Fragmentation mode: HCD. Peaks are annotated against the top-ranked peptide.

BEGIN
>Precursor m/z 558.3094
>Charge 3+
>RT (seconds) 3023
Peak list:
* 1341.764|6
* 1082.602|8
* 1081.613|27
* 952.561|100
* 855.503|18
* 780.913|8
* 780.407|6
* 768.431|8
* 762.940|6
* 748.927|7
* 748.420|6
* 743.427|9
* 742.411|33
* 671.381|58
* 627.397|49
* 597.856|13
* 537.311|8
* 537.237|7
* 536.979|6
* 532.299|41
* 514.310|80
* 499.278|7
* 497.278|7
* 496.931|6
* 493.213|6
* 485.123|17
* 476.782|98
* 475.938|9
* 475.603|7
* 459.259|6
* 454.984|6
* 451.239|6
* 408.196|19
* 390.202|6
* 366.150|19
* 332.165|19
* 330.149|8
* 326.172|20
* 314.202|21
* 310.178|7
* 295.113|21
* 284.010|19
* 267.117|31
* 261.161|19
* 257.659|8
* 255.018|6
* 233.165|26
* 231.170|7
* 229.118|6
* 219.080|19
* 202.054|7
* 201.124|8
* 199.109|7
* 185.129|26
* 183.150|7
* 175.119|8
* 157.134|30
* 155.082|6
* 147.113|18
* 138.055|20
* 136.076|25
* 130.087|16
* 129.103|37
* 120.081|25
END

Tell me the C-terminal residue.
It is arginine (R).

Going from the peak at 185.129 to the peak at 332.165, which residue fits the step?
The interval measures 147.036 and matches methionine (M) with oxidation, residue mass 147.035.

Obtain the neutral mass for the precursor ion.
With 1.00728 as the proton mass, (m/z − 1.00728) × 3 = 1671.906 Da.

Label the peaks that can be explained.
y8 952.561
y8^2+ 476.782
y4 514.310
y11^2+ 671.381
y5 627.397
y9-H2O^2+ 532.299
int. M(+15.99)F-CO 267.117
a2 157.134
y9 1081.613
int. FL-CO 233.165
b2 185.129
imm F 120.081
y5^2+ 314.202
int. M(+15.99)F 295.113
int. PLD 326.172
int. AM(+15.99) 219.080
int. FL 261.161
int. AM(+15.99)F 366.150
b3 332.165
int. M(+15.99)FL 408.196
y7 855.503
y10^2+ 597.856
y1 175.119
y4^2+ 257.659
int. LD-CO 201.124
p-CH4SO^3+ isotope 537.311
y13^2+ isotope 780.913
int. M(+15.99)FLE 537.237
y4-NH3 497.278
y13-CH4SO^2+ isotope 748.927
int. LD 229.118
y11 1341.764
p-CH4SO^3+ 536.979
int. FLE 390.202
y13^2+ 780.407
y13-CH4SO^2+ 748.420

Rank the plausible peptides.
IAM(+15.99)FLEPLDLPNKR (99%)